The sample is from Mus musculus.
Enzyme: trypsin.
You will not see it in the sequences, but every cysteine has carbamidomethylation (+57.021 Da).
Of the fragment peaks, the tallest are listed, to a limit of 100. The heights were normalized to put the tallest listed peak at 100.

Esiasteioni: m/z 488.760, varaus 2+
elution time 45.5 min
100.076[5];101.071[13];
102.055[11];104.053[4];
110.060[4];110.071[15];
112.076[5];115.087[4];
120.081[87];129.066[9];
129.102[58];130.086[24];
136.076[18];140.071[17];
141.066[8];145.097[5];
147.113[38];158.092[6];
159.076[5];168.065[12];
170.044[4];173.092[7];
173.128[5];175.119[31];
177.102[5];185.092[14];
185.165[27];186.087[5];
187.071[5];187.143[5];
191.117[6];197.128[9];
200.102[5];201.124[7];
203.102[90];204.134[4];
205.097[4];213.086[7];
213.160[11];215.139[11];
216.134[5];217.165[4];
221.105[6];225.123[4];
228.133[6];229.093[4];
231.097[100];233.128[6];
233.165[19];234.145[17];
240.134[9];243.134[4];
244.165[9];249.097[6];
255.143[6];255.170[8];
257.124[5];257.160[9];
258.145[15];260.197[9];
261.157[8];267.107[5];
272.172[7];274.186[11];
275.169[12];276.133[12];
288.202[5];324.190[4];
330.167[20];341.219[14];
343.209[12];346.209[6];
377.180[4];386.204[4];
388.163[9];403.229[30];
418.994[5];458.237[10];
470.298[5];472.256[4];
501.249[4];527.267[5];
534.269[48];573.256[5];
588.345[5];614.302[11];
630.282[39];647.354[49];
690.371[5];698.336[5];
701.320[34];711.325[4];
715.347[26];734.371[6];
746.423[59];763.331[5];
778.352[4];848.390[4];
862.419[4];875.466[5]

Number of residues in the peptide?
9 residues long.

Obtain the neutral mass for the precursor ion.
Subtract 1.00728 from the m/z and multiply the result by 2: 975.505 Da.

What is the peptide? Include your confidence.
TEVLMGAQK
Posterior probability: 99%
Not ruled out: none close

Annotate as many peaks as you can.
ion	m/z
imm. Q	101.071
imm. E	102.055
imm. M	104.053
y1-H2O	129.102
y1-NH3	130.086
y1	147.113
a2	203.102
b2-H2O	213.086
b2	231.097
int(GAQ)	257.124
y2-H2O	257.160
y2-NH3	258.145
y2	275.169
b3	330.167
y3	346.209
y4-NH3	386.204
int(MGAQ)	388.163
y4	403.229
y5	534.269
y6	647.354
y7	746.423
y8	875.466

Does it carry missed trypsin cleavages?
Zero missed sites.

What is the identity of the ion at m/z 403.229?
m/z 403.229 is y4: the last 4 residues (GAQK), charge 1+.